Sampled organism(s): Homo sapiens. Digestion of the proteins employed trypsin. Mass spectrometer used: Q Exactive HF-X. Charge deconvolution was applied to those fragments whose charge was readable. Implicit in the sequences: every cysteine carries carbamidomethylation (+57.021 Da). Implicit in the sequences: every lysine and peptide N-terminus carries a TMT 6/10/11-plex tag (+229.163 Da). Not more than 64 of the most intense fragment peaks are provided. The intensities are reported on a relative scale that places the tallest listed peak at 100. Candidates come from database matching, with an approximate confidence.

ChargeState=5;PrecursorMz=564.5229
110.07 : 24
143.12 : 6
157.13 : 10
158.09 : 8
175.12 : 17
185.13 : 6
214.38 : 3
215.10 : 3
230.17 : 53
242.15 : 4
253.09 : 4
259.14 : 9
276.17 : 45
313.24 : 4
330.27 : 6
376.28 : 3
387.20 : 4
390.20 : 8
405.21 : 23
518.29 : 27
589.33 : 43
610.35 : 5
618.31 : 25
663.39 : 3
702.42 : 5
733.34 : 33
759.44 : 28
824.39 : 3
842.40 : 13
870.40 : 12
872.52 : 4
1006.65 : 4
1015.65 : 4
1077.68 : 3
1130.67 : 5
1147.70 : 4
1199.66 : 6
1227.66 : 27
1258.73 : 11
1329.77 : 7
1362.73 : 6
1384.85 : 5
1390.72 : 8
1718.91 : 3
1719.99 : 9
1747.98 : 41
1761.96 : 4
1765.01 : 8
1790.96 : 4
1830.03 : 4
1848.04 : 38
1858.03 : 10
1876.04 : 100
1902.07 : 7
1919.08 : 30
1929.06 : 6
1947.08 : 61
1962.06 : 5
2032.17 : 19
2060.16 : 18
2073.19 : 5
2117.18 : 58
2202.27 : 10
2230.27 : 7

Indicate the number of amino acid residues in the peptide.
It has 18 residues.

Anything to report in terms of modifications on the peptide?
Modifications to report: none.

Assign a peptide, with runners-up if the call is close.
CLDDHKYKQAIGIALETR (confidence 0.99)

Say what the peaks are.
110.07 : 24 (immonium H)
143.12 : 6 (?)
157.13 : 10 (int(AI-28))
158.09 : 8 (y1-17)
175.12 : 17 (y1)
185.13 : 6 (int(AI))
214.38 : 3 (?)
215.10 : 3 (?)
230.17 : 53 (cleaved tag)
242.15 : 4 (int(AIG))
253.09 : 4 (int(DH))
259.14 : 9 (y2-17)
276.17 : 45 (y2)
313.24 : 4 (?)
330.27 : 6 (?)
376.28 : 3 (?)
387.20 : 4 (y3-18)
390.20 : 8 (b1)
405.21 : 23 (y3)
518.29 : 27 (y4)
589.33 : 43 (y5)
610.35 : 5 (int(DHK))
618.31 : 25 (b3)
663.39 : 3 (?)
702.42 : 5 (y6)
733.34 : 33 (b4)
759.44 : 28 (y7)
824.39 : 3 (?)
842.40 : 13 (a5)
870.40 : 12 (b5)
872.52 : 4 (y8)
1006.65 : 4 (int(KYKQ))
1015.65 : 4 (int(HKYK))
1077.68 : 3 (?)
1130.67 : 5 (?)
1147.70 : 4 (?)
1199.66 : 6 (a6)
1227.66 : 27 (b6)
1258.73 : 11 (?)
1329.77 : 7 (?)
1362.73 : 6 (a7)
1384.85 : 5 (?)
1390.72 : 8 (b7)
1718.91 : 3 (?)
1719.99 : 9 (a8)
1747.98 : 41 (b8)
1761.96 : 4 (?)
1765.01 : 8 (?)
1790.96 : 4 (?)
1830.03 : 4 (?)
1848.04 : 38 (a9)
1858.03 : 10 (b9-18)
1876.04 : 100 (b9)
1902.07 : 7 (?)
1919.08 : 30 (a10)
1929.06 : 6 (b10-18)
1947.08 : 61 (b10)
1962.06 : 5 (?)
2032.17 : 19 (a11)
2060.16 : 18 (b11)
2073.19 : 5 (?)
2117.18 : 58 (b12)
2202.27 : 10 (a13)
2230.27 : 7 (b13)

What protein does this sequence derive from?
26S proteasome non-ATPase regulatory subunit 1 (PSMD1, Q99460), residues 141 to 158.